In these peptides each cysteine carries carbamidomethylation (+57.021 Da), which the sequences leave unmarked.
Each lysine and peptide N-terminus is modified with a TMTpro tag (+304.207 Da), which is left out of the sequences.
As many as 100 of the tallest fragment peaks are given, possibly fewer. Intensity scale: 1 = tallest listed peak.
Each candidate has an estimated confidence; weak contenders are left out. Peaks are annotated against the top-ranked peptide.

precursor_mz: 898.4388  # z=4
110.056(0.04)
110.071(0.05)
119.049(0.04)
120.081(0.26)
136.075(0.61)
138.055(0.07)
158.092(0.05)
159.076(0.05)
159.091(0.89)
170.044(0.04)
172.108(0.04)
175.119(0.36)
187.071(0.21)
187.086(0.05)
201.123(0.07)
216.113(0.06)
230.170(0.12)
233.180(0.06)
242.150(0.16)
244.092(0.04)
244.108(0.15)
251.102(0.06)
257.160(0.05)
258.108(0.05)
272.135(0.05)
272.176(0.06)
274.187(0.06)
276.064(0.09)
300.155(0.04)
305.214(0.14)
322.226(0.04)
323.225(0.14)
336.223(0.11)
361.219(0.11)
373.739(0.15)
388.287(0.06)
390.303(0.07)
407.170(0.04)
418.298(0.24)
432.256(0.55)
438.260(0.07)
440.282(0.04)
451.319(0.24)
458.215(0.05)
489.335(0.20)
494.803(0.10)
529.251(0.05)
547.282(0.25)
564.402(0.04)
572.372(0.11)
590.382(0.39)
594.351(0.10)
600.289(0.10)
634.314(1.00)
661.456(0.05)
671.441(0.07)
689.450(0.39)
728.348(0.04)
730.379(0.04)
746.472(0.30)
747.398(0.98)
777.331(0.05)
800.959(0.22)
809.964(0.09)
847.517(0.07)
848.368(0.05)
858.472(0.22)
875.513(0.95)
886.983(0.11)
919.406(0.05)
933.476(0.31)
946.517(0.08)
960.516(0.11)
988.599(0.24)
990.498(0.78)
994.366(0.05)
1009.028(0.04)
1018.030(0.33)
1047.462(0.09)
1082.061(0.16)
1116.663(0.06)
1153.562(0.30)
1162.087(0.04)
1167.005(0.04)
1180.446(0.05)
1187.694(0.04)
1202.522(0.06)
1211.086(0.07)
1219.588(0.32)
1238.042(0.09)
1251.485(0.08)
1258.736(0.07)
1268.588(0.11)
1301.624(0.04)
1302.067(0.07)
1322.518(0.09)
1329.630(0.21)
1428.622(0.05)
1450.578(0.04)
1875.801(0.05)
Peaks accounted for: 120.081 imm(F) | 136.075 imm(Y) | 158.092 y1-NH3 | 159.076 int AS | 159.091 imm(W) | 172.108 y3-H2O^2 | 175.119 y1 | 187.071 int GE | 201.123 int TV | 216.113 int GW-CO | 242.150 int LQ | 244.092 int DQ | 244.108 int GW | 257.160 y2-NH3 | 272.135 int RN(deam) | 274.187 y2 | 276.064 int CD | 300.155 int GEL | 305.214 intact tag | 361.219 y3 | 390.303 a1 | 407.170 int YGW | 418.298 b1 | 432.256 y4 | 458.215 int WRN(deam) | 489.335 b2 | 529.251 int AWRN(deam) | 547.282 y5 | 572.372 b3-H2O | 590.382 b3 | 634.314 y6 | 661.456 a4 | 671.441 b4-H2O | 689.450 b4 | 730.379 y7-NH3 | 746.472 b5 | 747.398 y7 | 800.959 b12^2 | 847.517 a6 | 858.472 b13^2 | 875.513 b6 | 886.983 b14^2 | 933.476 y8 | 960.516 b15^2 | 988.599 b7 | 990.498 y9 | 1009.028 b16-H2O^2 | 1018.030 b16^2 | 1082.061 b17^2 | 1116.663 b8 | 1153.562 y10 | 1167.005 y19^2 | 1187.694 b9 | 1202.522 y20^2 | 1219.588 b19^2 | 1238.042 y21^2 | 1258.736 b10 | 1268.588 y11 | 1302.067 y22^2 | 1329.630 b21^2 | 1428.622 y12 | 1875.801 y16
Assignment: LATVGELQAAWRN(deam)GFDQCDYGWLSDASVR
Estimated confidence: almost certain, 99%
Other contenders: none
Molecular formula: C152[13C]7H237N41[15N]2O50S
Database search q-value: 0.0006
Taxon: Homo sapiens
Precursor neutral mass: 3589.726 Da
Order not shown by the fragments: W11-R12

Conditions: The biological material was derived from Homo sapiens. Proteins were cut into peptides with trypsin. Instrument: Orbitrap Exploris 480, HCD.